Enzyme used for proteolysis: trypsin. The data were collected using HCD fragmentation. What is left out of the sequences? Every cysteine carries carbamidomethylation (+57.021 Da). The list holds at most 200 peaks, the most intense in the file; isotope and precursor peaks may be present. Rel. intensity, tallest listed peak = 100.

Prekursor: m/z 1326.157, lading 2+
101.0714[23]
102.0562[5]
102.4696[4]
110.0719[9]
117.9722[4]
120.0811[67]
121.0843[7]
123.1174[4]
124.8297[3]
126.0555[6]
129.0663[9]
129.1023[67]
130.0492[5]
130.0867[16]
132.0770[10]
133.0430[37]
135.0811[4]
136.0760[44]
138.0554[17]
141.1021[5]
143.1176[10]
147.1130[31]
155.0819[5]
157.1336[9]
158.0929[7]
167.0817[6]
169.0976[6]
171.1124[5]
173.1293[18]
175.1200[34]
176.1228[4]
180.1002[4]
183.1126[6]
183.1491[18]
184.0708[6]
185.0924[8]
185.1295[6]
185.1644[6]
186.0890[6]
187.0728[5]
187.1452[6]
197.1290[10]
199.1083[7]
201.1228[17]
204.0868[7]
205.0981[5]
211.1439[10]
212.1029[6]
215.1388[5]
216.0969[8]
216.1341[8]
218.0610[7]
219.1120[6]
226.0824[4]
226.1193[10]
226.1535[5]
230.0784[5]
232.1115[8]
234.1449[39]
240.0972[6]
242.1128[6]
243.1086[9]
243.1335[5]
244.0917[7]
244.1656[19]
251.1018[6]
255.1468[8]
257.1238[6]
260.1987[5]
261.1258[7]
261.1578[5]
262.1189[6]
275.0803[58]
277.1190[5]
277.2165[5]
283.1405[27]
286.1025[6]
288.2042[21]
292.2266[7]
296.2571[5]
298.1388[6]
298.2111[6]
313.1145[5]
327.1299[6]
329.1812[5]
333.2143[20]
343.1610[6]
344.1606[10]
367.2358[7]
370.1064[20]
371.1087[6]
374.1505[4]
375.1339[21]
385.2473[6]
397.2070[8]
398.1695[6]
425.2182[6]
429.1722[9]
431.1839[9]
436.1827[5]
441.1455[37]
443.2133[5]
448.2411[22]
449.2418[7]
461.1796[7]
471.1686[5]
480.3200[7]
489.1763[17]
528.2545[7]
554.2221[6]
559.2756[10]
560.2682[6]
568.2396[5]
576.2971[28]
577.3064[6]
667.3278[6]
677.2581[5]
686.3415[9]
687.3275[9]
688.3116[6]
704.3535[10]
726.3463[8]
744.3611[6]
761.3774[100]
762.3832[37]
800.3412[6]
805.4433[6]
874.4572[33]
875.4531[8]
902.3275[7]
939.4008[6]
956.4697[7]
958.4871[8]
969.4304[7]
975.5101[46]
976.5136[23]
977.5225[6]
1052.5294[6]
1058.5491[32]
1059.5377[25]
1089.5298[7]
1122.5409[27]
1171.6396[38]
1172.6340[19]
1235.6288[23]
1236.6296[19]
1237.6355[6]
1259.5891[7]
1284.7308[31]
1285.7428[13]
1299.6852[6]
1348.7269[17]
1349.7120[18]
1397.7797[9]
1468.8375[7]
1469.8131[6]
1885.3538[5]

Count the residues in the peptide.
Residues: 25.

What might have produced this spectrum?
GGCVDSTNQSLALLLM[Oxidation]TLGQQDVSK
How sure: 99%
Also possible: n/a

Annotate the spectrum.
761.3774 y7 | 129.1023 y1-H2O | 275.0803 b3 | 975.5101 y9 | 234.1449 y2 | 133.0430 imm C(cam) | 762.3832 y7 iso1 | 874.4572 y8 | 1058.5491 y10-CH4SO | 147.1130 y1 | 576.2971 y5 | 1122.5409 y10 | 976.5136 y9 iso1 | 1235.6288 y11 | 101.0714 imm Q | 448.2411 y4 | 375.1339 int CVD | 333.2143 y3 | 1236.6296 y11 iso1 | 489.1763 b5 | 1348.7269 y12 | 130.0867 y1-NH3 | 559.2756 y5-NH3 | 704.3535 y6 | 686.3415 y6-H2O | 687.3275 y6-NH3 | 429.1722 int GQQD | 875.4531 y8 iso1 | 216.1341 y2-H2O | 958.4871 y9-NH3 | 449.2418 y4 iso1 | 1468.8375 y14-CH4SO | 902.3275 b9-NH3 | 461.1796 a5 | 1237.6355 y11 iso2 | 744.3611 y7-NH3 | 977.5225 y9 iso2 | 385.2473 int SLAL | 343.1610 int QDV | 298.2111 int LAL | 677.2581 b7 | 471.1686 b5-H2O | 329.1812 int QSL | 374.1505 b4

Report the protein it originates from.
RNA 3'-terminal phosphate cyclase-like protein (RCL1, Q9Y2P8), residues 290 to 314.